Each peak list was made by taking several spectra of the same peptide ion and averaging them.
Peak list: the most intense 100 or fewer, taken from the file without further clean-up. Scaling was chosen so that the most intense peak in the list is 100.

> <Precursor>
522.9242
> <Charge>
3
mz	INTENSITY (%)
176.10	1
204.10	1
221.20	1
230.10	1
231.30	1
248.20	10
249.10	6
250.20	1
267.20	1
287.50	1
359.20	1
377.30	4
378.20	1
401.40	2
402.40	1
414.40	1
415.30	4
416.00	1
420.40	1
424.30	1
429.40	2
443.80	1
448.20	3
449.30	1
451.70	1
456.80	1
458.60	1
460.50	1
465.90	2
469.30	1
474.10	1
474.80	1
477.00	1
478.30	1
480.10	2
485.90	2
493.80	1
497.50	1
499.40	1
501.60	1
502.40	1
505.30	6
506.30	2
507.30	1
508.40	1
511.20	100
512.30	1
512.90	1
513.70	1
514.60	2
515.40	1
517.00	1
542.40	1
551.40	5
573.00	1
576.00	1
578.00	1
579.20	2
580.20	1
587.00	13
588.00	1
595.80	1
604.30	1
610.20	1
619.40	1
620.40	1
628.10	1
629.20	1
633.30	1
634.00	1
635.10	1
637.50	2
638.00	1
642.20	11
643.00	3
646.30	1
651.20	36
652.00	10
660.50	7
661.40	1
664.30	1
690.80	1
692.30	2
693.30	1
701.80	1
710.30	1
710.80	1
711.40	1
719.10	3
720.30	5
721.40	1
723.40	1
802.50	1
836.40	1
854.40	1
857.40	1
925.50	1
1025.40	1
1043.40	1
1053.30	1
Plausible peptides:
- EHQAMLHTLEETK (confidence 0.99)
Mods: none
Molecular formula: C66H107N19O23S
Bonds covered: 8 of 12
Peak annotations:
* 248.20 = y_2
* 377.30 = y_3
* 378.20 = y_3 M+1
* 415.30 = b_7-H2O²⁺
* 429.40 = y_7²⁺
* 448.20 = b_4-H2O
* 449.30 = b_4-H2O M+1
* 465.90 = b_8-H2O²⁺
* 480.10 = y_12³⁺
* 485.90 = y_8²⁺
* 551.40 = y_9²⁺
* 587.00 = y_10²⁺ or b_10-H2O²⁺
* 642.20 = y_11-H2O²⁺ or y_11-NH3²⁺
* 651.20 = y_11²⁺
* 660.50 = b_11²⁺
* 720.30 = y_6
* 721.40 = y_6 M+1

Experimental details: This one is from Gallus gallus. Fragmented using CID. Expect fragment mass errors of up to 0.5 m/z.